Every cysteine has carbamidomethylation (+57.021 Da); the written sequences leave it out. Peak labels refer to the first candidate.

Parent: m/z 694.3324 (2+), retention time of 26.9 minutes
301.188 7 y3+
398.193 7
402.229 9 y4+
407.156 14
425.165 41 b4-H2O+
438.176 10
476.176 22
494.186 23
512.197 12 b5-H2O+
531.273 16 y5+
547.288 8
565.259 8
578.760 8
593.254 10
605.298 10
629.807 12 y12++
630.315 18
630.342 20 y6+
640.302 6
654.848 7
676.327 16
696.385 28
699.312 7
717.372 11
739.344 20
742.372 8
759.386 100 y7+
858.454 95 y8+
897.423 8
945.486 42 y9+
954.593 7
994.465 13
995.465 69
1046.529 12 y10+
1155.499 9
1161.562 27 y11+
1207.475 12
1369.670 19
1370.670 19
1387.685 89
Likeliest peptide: EPDTSVEVETGPK (99%)
Matched intensity: 45%; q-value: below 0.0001; Precursor neutral mass: 1386.650 Da; Residues the ladder does not order: G11-K13

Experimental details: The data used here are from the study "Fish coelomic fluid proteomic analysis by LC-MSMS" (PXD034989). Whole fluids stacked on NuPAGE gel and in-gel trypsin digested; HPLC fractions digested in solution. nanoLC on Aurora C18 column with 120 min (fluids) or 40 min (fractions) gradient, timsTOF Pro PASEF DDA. The enzyme used for digestion was trypsin. MS instrument: timsTOF Pro.